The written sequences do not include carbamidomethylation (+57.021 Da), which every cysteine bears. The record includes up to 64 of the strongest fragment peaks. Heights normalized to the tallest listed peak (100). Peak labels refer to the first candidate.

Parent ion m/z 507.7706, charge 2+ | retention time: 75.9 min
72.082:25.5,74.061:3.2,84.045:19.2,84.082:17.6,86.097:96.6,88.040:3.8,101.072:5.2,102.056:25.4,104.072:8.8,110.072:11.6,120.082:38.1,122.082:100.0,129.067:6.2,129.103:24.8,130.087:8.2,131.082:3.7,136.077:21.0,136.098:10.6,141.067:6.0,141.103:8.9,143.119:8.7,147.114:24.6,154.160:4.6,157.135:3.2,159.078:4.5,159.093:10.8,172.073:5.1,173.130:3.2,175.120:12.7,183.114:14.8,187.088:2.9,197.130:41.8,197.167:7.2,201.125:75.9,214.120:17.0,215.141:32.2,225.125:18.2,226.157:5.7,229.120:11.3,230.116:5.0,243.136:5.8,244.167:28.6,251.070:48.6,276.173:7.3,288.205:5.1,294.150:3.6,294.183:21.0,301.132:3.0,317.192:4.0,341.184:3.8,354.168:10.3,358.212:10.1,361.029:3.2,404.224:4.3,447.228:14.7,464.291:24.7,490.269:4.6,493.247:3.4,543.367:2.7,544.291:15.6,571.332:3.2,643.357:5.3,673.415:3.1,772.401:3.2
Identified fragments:
V immonium 72.08
E-H2O immonium 84.05
K-NH3 immonium 84.08
L/I immonium 86.10
a1 102.06
y1-H2O 129.10
y1-NH3 130.09
y1 147.11
W immonium 159.09
a2 215.14
b2-H2O 225.13
y2-H2O 226.16
b2 243.14
y2 244.17
y3-NH3 341.18
b3-H2O 354.17
y3 358.21
y4 544.29
y5 643.36
y6 772.40
Peptide candidates: {"ELEVWNPK": 0.99}
Modifications: none
Formula: C47H71N11O14
Theoretical neutral mass: 1013.5182 Da
Explained intensity: 39%
Backbone bonds with an ion: 6 of 7
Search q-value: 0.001

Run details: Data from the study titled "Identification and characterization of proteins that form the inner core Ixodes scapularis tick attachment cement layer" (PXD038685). Species in the dataset: Ixodes scapularis and Oryctolagus cuniculus. Conditions of this sample: extract: urea protein extract, trypsin digest. Digestion enzyme: trypsin. Run on Q Exactive HF.